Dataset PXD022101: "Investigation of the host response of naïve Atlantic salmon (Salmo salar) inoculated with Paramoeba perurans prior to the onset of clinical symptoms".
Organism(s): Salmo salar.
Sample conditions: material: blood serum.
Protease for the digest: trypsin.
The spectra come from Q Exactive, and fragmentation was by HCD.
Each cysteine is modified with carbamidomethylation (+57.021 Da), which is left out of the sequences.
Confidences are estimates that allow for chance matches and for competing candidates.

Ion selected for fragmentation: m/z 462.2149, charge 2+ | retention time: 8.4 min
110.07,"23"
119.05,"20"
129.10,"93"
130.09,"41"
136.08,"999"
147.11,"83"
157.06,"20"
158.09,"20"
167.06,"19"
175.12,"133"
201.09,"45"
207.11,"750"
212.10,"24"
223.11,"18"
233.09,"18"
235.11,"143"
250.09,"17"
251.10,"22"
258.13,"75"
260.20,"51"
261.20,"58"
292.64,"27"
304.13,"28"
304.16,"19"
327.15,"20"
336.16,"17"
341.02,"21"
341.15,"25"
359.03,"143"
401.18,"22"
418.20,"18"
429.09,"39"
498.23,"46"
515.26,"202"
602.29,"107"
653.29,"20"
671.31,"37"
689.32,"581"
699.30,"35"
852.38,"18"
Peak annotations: 136.08 = Imm-Y, 158.09 = y1-NH3, 175.12 = y1, 207.11 = a2, 212.10 = int. PN, 223.11 = int. YS-CO, 233.09 = int. YS-H2O, 235.11 = b2, 251.10 = int. YS, 258.13 = y4^2+, 292.64 = y5-H2O^2+, 304.13 = b3-H2O, 304.16 = y2, 336.16 = y6-H2O^2+, 341.15 = int. PNE, 401.18 = y3-NH3, 418.20 = y3, 498.23 = y4-NH3, 515.26 = y4, 602.29 = y5, 671.31 = y6-H2O, 689.32 = y6, 852.38 = y7
Candidate peptides:
#1 AYSSPNER	secure
Modifications: none
Chemical formula: C38H58N12O15
Monoisotopic mass: 922.4145 Da
Mass error: +0.9 ppm
Intensity explained: 82%
Cleavages seen: 7 of 7
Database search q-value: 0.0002
Source protein: Complement C5 isoform X1 (c5, A0A1S3PRG9)
Species: Salmo salar
Precursor neutral mass: 922.415 Da
Residues whose order the peaks leave open: none